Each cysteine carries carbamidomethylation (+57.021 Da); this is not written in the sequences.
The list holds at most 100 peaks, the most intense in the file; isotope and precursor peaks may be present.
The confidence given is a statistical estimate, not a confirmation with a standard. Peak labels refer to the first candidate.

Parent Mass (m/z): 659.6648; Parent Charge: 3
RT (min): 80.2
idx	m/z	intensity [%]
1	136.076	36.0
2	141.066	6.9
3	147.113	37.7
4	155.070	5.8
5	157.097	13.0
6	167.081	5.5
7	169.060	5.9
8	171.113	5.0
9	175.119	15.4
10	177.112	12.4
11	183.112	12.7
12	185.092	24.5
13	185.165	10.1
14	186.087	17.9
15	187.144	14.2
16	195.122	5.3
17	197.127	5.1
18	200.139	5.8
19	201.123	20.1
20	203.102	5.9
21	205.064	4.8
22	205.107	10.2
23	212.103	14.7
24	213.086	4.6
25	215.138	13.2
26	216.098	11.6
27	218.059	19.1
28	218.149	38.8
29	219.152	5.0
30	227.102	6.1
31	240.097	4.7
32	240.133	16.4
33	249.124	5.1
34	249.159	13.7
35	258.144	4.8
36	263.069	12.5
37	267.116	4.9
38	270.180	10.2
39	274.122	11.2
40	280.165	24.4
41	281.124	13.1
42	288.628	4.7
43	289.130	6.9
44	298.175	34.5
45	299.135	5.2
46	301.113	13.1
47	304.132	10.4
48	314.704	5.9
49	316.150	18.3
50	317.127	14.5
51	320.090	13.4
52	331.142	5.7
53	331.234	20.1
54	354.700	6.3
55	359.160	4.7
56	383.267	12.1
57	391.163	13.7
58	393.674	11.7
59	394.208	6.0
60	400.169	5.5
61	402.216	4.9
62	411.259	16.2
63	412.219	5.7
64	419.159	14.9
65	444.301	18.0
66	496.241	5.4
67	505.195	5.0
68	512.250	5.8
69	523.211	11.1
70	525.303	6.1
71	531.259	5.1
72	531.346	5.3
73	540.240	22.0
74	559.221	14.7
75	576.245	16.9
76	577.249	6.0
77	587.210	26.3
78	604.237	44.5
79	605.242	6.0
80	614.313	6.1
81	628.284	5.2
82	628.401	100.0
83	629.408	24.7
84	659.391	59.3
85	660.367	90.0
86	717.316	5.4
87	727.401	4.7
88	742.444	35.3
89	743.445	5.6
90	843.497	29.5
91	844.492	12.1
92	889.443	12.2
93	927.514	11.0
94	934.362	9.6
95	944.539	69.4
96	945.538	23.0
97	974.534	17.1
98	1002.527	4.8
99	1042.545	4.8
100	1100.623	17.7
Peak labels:
147.113,y1
218.149,y2
331.234,y3
531.346,y5
628.401,y6
314.704,y6²⁺
742.444,y7
843.497,y8
944.539,y9
1100.623,y11
186.087,b2
301.113,b3
604.237,b6
717.316,b7
934.362,b9
200.139,y2-H2O
201.123,y2-NH3
927.514,y9-NH3
169.060,b2-NH3
540.240,b6-CH4SO
587.210,b6-NH3
576.245,a6
157.097,GV internal
167.081,PS-H2O internal
185.092,PS internal
203.102,TT internal
205.064,M[Oxidation]G internal
212.103,NP internal
216.098,TN internal
218.059,CG internal
240.133,GVT-H2O internal
258.144,GVT internal
263.069,DM[Oxidation] internal
270.180,GVI internal
274.122,IC internal
280.165,PSL-H2O internal
281.124,NPS-H2O internal
298.175,PSL internal
299.135,NPS internal
304.132,M[Oxidation]GV internal
317.127,CGV internal
320.090,DM[Oxidation]G internal
331.142,ICG internal
411.259,PSLI internal
412.219,NPSL internal
419.159,DM[Oxidation]GV internal
219.152,y2 isotope
577.249,a6 isotope
605.242,b6 isotope
629.408,y6 isotope
743.445,y7 isotope
844.492,y8 isotope
945.538,y9 isotope
Best match: ANDM[Oxidation]GVICGVTTNPSLIAK [99%]
Modifications: oxidation on M4 | Molecular formula: C82H141N23O29S2 | Monoisotopic mass: 1975.9707 Da | Intensity explained: 63% | Measured neutral mass: 1975.973 Da | Order not fixed by the main ion series: A1-N2, M4-V6, S15-L16

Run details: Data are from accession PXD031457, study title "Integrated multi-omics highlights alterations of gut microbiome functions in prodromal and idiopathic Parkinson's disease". Sample conditions: organism: human gut metagenome; material: feces. Enzymatic digestion was performed using trypsin. Which instrument? Q Exactive HF.